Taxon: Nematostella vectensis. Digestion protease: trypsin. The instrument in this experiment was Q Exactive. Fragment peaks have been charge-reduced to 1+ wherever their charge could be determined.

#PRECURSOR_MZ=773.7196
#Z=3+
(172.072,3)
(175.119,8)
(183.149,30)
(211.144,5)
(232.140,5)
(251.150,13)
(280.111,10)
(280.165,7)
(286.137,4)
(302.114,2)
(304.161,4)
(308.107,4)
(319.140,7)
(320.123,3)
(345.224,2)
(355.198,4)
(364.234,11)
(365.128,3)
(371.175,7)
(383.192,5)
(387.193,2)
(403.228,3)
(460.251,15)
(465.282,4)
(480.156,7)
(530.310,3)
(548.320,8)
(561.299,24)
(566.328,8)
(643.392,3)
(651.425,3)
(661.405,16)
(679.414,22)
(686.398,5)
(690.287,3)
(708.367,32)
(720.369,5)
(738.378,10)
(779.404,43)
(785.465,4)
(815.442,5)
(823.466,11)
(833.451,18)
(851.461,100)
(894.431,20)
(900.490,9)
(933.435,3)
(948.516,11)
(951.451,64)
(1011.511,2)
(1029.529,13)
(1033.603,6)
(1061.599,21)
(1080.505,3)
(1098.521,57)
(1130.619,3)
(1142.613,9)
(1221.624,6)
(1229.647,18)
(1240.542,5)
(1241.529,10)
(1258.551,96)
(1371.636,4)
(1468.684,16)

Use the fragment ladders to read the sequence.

The precursor at m/z 773.7196 with charge 3+ has a neutral mass of 2318.137 Da.

y series, read from the C-terminus, starting from water plus a proton (19.018):
y1 175.119: +156.101 = R
y2 304.161: +129.042 = E
y3 403.228: +99.067 = V
y4 460.251: +57.023 = G
y5 561.299: +101.048 = T
y6 708.367: +147.068 = F
y7 779.404: +71.037 = A
y8 894.431: +115.027 = D
y9 951.451: +57.020 = G
y10 1098.521: +147.070 = F
y11 1258.551: +160.030 = C(+57.02)
y12 1371.636: +113.085 = L/I
y13 1468.684: +97.048 = P
The last y ion falls 850.46 short of MH+, which corresponds to a gap, left open

For the b series, read from the N-terminus and start from a proton (1.007):
b2 251.150: +250.143 = a gap, perhaps H + L/I
b3 364.234: +113.084 = L/I
b4 465.282: +101.048 = T
b5 566.328: +101.046 = T
b6 679.414: +113.086 = L/I
b7 851.461: +172.047 = D(+57.02)
b8 948.516: +97.055 = P
b9 1061.599: +113.083 = L/I
b10 1221.624: +160.025 = C(+57.02)

From these steps alone: <gap 250.143>LTTLD[Carbamidomethyl]PLC[Carbamidomethyl]FGDAFTGVER. Each L may be isoleucine.

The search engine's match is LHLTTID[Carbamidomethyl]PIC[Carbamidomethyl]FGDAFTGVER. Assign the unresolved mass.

- LH: calculated 250.143, observed 250.143
Whole peptide: calculated 2318.137 Da, measured 2318.137.

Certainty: 90%
Fragment matches:
m/z 175.119: y1
m/z 183.149: internal-PI-CO
m/z 211.144: internal-PI
m/z 251.150: b2
m/z 280.111: internal-C[Carbamidomethyl]F-CO
m/z 304.161: y2
m/z 308.107: internal-C[Carbamidomethyl]F
m/z 320.123: internal-FGD
m/z 364.234: b3
m/z 365.128: internal-C[Carbamidomethyl]FG
m/z 371.175: internal-PIC[Carbamidomethyl]
m/z 383.192: internal-ID[Carbamidomethyl]P
m/z 403.228: y3
m/z 460.251: y4
m/z 465.282: b4
m/z 480.156: internal-C[Carbamidomethyl]FGD
m/z 548.320: b5-H2O
m/z 561.299: y5
m/z 566.328: b5
m/z 661.405: b6-H2O
m/z 679.414: b6
m/z 690.287: internal-PIC[Carbamidomethyl]FGD
m/z 708.367: y6
m/z 779.404: y7
m/z 823.466: a7
m/z 833.451: b7-H2O
m/z 851.461: b7
m/z 894.431: y8
m/z 933.435: y9-H2O
m/z 948.516: b8
m/z 951.451: y9
m/z 1033.603: a9
m/z 1061.599: b9
m/z 1080.505: y10-H2O
m/z 1098.521: y10
m/z 1221.624: b10
m/z 1240.542: y11-H2O
m/z 1241.529: y11-NH3
m/z 1258.551: y11
m/z 1371.636: y12
m/z 1468.684: y13